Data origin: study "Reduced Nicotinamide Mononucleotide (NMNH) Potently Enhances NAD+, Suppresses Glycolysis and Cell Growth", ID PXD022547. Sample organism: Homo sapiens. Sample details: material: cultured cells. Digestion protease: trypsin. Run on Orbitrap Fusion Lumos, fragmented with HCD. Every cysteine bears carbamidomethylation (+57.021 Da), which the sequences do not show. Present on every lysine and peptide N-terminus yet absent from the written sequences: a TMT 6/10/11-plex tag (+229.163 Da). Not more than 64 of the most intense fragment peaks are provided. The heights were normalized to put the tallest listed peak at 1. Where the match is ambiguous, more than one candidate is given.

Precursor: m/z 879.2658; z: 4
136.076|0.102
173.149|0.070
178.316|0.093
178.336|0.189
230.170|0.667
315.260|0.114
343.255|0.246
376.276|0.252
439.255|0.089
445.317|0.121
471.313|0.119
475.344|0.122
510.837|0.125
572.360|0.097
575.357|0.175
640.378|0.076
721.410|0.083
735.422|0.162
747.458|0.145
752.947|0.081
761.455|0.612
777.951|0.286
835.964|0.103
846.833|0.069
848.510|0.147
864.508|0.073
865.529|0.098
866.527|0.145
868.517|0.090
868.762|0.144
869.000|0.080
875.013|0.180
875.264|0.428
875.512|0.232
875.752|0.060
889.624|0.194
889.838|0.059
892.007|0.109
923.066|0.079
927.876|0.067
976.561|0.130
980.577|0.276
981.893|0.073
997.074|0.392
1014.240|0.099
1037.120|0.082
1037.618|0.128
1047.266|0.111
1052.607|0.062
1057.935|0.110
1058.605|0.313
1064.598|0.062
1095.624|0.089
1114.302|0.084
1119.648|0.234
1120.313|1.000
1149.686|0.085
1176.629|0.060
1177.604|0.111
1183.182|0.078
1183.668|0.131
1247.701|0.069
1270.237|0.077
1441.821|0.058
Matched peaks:
376.276: y1
475.344: y2
889.624: y4
445.317: y4^2
510.837: y5^2
575.357: y6^2
1441.821: y8
721.410: y8^2
777.951: y9^2
892.007: y11^2
997.074: y13^2
846.833: y16^3
1057.935: y21^3
343.255: b1
471.313: b2
572.360: b3
735.422: b4
848.510: b5
976.561: b6
761.455: b9^2
866.527: b11^2
923.066: b12^2
980.577: b13^2
1037.120: b14^2
1183.182: b16^2
1247.701: b17^2
752.947: b9-NH3^2
315.260: a1
875.013: parent-NH3^4
439.255: int. PIID
136.076: imm. Y
230.170: intact tag
875.264: parent-NH3^4 isotope
875.512: parent-NH3^4 2nd isotope
1037.618: b14^2 isotope
Call: IQTYLQSTKPIIDLYEEMGKVK, probability 0.99
Modifications: only the fixed ones; Calculated mass: 3513.0340 Da; Share of listed intensity explained: 62%; Cleavages seen: 16 of 21; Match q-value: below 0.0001; Protein: UMP-CMP kinase (CMPK1, P30085); Residues: 152-173; Taxon: Homo sapiens; Order not fixed by the main ion series: S7-K9, P10-I11, Y15-E16, G19-K20